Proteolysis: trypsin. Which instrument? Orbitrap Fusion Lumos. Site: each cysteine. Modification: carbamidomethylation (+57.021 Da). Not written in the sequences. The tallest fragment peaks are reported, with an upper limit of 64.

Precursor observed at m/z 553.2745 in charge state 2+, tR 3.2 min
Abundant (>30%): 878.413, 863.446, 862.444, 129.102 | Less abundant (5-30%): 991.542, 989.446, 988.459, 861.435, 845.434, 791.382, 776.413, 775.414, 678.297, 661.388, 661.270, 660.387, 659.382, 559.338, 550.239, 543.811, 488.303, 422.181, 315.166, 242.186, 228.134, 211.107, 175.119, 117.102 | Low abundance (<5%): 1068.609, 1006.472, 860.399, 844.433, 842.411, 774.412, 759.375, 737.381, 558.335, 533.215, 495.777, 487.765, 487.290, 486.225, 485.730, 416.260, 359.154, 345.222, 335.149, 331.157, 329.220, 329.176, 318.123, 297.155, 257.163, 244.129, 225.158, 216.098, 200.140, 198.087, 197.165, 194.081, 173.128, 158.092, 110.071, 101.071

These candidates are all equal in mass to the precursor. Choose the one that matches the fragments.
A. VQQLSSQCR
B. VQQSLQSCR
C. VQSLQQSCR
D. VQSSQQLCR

C - VQSLQQSCR. Matching the b and y ions to the spectrum gives 6 for A, 7 for B, 10 for C and 7 for D.

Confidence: near certain, 99%
Annotated peaks:
immonium Q: 101.071
y(1)-NH3: 158.092
y(1): 175.119
a(2): 200.140
b(2)-NH3: 211.107
b(2): 228.134
b(3)-H2O: 297.155
b(3): 315.166
y(2)-NH3: 318.123
y(2): 335.149
y(3): 422.181
y(4)-NH3: 533.215
y(4): 550.239
y(5)-NH3: 661.270
y(5): 678.297
y(6): 791.382
y(7)-H2O: 860.399
y(7): 878.413
y(8)-H2O: 988.459
y(8)-NH3: 989.446
y(8): 1006.472